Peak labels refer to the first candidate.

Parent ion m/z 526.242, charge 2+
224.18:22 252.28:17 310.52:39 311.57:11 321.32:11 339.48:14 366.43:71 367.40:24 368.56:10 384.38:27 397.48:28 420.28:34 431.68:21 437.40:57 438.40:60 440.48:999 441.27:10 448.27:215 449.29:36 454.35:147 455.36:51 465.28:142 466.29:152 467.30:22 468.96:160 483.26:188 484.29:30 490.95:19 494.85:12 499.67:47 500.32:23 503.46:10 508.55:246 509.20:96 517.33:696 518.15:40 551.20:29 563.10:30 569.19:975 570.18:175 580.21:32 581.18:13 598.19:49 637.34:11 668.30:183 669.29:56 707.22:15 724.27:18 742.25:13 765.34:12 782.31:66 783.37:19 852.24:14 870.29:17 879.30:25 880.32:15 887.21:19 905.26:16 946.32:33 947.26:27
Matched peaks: y4 (454.35), y5 +D (569.19), y6 +V (668.30), y7 +N (782.31), y8 +P (879.30), y8++ (440.48), y9++ +G (468.96), b5 (483.26), b6 +D (598.19), b8 +GS (742.25), y5-H2O (551.20), b5-H2O (465.28), b5-NH3 (466.29), b6-H2O (580.21), precursor-H2O++ (517.33), y4 iso1 (455.36), b5-NH3 iso1 (467.30), b5 iso1 (484.29), y5 iso1 (570.18), y6 iso1 (669.29), y7 iso1 (783.37), y8 iso1 (880.32)
Sequence: DGPNVDGSYK
Probability: 0.90
Monoisotopic mass: 1050.4618 Da
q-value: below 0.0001
Protein match: Cuticular protein (BEMITA_LOCUS6317, A0A9P0C9G8)

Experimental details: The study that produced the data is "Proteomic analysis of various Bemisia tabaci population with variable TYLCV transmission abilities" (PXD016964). The biological material was derived from Bemisia tabaci. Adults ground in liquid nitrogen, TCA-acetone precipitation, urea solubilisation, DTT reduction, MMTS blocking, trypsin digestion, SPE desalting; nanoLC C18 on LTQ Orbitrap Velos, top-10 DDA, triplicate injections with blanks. Sample conditions: material: whole adult insects; medium: cotton seedlings. For digestion, trypsin was used. For these measurements the instrument was LTQ Orbitrap Velos. Fragments were measured at unit resolution, so match them within 0.5 m/z.